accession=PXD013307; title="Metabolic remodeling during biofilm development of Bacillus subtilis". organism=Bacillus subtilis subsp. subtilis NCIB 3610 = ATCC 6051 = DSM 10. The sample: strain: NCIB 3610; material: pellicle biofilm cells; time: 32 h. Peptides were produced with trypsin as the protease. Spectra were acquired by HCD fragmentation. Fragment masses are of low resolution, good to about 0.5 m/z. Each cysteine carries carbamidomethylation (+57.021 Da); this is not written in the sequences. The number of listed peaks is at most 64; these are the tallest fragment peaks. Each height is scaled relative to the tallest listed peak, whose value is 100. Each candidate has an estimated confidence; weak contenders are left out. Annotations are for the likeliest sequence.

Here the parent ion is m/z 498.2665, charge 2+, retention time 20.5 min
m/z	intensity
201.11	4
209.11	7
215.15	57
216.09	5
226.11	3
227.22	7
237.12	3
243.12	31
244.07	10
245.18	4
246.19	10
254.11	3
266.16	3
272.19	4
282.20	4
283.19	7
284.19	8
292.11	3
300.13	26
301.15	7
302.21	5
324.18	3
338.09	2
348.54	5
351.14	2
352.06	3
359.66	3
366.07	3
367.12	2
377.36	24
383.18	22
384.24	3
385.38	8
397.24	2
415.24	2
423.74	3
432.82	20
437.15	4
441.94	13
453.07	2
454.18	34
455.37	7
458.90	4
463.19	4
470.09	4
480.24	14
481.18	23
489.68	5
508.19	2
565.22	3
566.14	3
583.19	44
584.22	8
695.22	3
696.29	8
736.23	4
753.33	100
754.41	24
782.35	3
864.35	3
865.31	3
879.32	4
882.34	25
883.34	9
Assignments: a2+ 215.15; b2+ 243.12; y2+ 246.19; a3+ 272.19; y5++ 292.11; b3+ 300.13; y7++ 377.36; y3+ 383.18; y3+ iso1 384.24; y8-H2O++ 432.82; y4-NH3+ 437.15; y8++ 441.94; y4+ 454.18; y4+ iso1 455.37; y5-H2O+ 565.22; y5+ 583.19; y5+ iso1 584.22; y6+ 696.29; y7+ 753.33; y7+ iso1 754.41; y8-H2O+ 864.35; y8+ 882.34; y8+ iso1 883.34
Potential peptides: {"LEGLEAHAR": "99%"}
Calculated mass: 994.5196 Da | Error: -1.1 ppm | Intensity explained: 71% | Bonds covered: 7 of 8 | Protein's organism: Bacillus subtilis | Residues whose order the peaks leave open: A8-R9